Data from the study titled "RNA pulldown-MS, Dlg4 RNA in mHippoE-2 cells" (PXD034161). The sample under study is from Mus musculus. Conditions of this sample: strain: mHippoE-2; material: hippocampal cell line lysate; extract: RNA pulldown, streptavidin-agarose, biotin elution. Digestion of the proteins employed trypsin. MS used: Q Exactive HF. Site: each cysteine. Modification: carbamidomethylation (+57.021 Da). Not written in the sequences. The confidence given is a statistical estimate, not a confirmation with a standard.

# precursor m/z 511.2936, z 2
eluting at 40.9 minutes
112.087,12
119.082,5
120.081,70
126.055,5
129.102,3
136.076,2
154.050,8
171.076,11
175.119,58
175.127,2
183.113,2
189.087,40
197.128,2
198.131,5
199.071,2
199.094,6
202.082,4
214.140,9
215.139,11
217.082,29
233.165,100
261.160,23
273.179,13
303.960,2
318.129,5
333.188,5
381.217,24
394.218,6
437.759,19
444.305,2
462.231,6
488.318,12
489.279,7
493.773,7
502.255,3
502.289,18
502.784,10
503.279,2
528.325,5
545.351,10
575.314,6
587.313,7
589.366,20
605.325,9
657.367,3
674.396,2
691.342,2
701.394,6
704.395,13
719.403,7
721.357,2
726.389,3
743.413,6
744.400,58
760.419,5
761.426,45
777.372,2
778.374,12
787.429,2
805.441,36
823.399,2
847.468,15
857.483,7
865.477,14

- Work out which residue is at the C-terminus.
  Arginine, symbol R.

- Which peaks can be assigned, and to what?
  112.09: imm. R-NH3 | 120.08: imm. F | 175.12: y1 | 189.09: internal-SE-CO | 197.13: internal-TL-H2O | 199.07: internal-SE-H2O | 215.14: internal-TL | 217.08: internal-SE | 233.17: a2 | 261.16: b2 | 273.18: y4++ | 318.13: internal-SET | 381.22: y6++ | 437.76: y7++ | 444.31: y3 | 502.29: prec-H2O++ | 502.78: prec-NH3++ | 528.33: y4-NH3 | 545.35: y4 | 657.37: y5-NH3 | 674.40: y5 | 743.41: y6-H2O | 744.40: y6-NH3 | 761.43: y6 | 847.47: b7 | 857.48: y7-NH3

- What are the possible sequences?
  FISETLRR
Reliability: 0.99

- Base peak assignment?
  The annotation at m/z 233.165 is a2, which stands for the first 2 residues (FI), charge 1+, minus CO.

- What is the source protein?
  Plectin (Plec, Q9QXS1), residues 1481 to 1488.

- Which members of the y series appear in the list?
  y1, y3, y4, y5, y6 and y7.